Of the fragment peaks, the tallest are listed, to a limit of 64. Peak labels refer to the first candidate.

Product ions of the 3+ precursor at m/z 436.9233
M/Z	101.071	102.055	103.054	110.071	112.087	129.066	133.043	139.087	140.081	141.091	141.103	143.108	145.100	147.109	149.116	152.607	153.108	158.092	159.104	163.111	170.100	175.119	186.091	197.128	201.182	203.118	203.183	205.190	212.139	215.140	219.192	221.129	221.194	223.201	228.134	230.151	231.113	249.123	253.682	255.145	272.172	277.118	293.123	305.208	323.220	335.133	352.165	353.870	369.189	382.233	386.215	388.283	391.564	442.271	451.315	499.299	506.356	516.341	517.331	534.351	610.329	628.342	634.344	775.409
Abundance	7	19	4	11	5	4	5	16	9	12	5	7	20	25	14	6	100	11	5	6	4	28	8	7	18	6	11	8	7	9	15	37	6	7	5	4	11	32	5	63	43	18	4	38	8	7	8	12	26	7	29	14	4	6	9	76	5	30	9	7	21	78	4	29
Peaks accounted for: 175.12 is y1; 272.17 is y2; 386.22 is y3; 499.30 is y4; 628.34 is y5; 775.41 is y6; 534.35 is b2; 158.09 is y1-NH3; 255.15 is y2-NH3; 369.19 is y3-NH3; 610.33 is y5-H2O; 516.34 is b2-H2O; 517.33 is b2-NH3; 506.36 is a2; 221.13 is TF-CO internal; 228.13 is IN internal; 231.11 is TF-H2O internal; 249.12 is TF internal; 277.12 is FE internal; 102.06 is immonium E; 112.09 is immonium R-NH3
Possible identities:
1. (itraq8)-KTFEINPR (65%)
2. K(itraq8)TFEINPR (30%)
Too few site-determining ions to place the modification firmly.

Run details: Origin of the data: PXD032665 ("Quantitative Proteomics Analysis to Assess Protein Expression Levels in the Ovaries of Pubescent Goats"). This one is from Capra hircus. Experimental condition: strain: Anhui white goat; material: ovary; itraq mix: prepubertal and pubertal ovaries. Digestion of the proteins employed trypsin. Source instrument: Q Exactive HF.